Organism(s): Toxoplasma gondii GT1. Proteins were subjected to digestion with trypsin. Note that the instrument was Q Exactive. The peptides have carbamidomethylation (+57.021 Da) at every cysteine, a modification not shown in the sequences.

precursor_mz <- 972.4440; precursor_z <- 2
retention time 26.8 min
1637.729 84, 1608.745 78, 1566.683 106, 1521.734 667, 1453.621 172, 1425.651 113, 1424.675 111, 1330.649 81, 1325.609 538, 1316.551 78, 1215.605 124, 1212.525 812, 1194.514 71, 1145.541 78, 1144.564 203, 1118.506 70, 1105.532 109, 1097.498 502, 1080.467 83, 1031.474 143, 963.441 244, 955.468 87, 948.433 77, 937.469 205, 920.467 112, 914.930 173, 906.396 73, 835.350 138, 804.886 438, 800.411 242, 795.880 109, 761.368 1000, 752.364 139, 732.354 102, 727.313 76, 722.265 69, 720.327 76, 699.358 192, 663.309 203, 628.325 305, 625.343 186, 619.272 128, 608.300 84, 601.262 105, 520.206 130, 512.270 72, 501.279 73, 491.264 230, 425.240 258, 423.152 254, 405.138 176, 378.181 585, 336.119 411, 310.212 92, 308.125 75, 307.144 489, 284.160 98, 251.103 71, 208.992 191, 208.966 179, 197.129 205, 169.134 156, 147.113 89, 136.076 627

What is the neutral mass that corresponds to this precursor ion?
Result 1942.873 Da; calc: (m/z − 1.00728) × 2.

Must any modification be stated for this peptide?
Yes, modified as follows: deamidation on N1.

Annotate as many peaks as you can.
761.368  y(13) 2+
1212.525  y(10)
1521.734  y(13)
136.076  imm. Y
378.181  y(3)
1325.609  y(11)
1097.498  y(9)
307.144  y(2)
804.886  y(14) 2+
336.119  b(3)
628.325  y(5)
425.240  internal-PVID
423.152  b(4)
963.441  parent-H2O 2+
800.411  y(7)
491.264  y(4)
937.469  y(8)
197.129  internal-PV
663.309  y(11) 2+
699.358  y(6)
405.138  b(4)-H2O
914.930  y(16) 2+
1453.621  b(13)
169.134  internal-PV-CO
752.364  y(13)-H2O 2+
520.206  b(5)
619.272  b(6)
1424.675  y(12)
795.880  y(14)-H2O 2+
601.262  b(6)-H2O
732.354  b(7)
284.160  internal-SPV
310.212  internal-PVI
147.113  y(1)
1637.729  b(15)
1080.467  y(9)-NH3
1316.551  b(12)
727.313  b(13) 2+
308.125  a(3)
1194.514  y(10)-H2O
251.103  internal-YS

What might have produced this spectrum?
N[+0.9840]GYSPVIDCHTAHIACK
Probability correct: 0.99
Could also be: none

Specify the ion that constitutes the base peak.
m/z 761.368 represents y(13) 2+, namely the last 13 residues (PVIDCHTAHIACK), charge 2+.

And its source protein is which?
Elongation factor 1-alpha (TGGT1_286420A, S7W358), residues 341 to 357; it is shared, with other genes numbering 3.

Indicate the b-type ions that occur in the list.
b3, b4, b5, b6, b7, b12, b13 and b15.